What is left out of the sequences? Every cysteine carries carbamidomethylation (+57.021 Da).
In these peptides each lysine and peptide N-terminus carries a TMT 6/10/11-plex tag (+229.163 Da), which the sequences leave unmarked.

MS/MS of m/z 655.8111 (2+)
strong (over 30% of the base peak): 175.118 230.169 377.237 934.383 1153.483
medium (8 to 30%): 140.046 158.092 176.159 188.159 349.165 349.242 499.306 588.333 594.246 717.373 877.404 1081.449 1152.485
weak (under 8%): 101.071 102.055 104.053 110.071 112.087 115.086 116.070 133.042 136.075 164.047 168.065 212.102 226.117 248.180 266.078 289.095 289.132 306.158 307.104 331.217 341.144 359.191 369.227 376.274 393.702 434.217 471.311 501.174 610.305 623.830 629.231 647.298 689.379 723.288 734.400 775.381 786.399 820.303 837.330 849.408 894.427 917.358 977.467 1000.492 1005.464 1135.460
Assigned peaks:
175.118,y1 +R
306.158,y2 +M
434.217,y3 +Q
594.246,y4 +C
723.288,y5 +E
837.330,y6 +N
934.383,y7 +P
377.237,b1 +F
588.333,b3 +PN
717.373,b4 +E
877.404,b5 +C
1005.464,b6 +Q
158.092,y1-NH3
289.132,y2-NH3
820.303,y6-NH3
917.358,y7-NH3
349.242,a1
689.379,a4
849.408,a5
977.467,a6
647.298,prec-NH3++
341.144,internal PNE
501.174,internal PNEC
629.231,internal PNECQ
101.071,immonium Q
102.055,immonium E
104.053,immonium M
112.087,immonium R-NH3
133.042,immonium C(cam)
230.169,cleaved tag
Candidates:
1. FPNECQMR (confidence 99%)
Monoisotopic mass: 1309.6110 Da
Mass error: -2.6 ppm
Cleavages seen: 7 of 7
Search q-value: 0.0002
Protein: Kazal-like domain-containing protein (NEMVEDRAFT_v1g107508, A7S7B8)
Organism: Nematostella vectensis

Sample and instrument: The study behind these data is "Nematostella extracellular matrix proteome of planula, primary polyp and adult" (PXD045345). The analysed material came from Nematostella vectensis. Recorded for this sample: material: decellularized mesoglea (extracellular matrix). Peptides were produced with trypsin as the protease. Spectra from Q Exactive.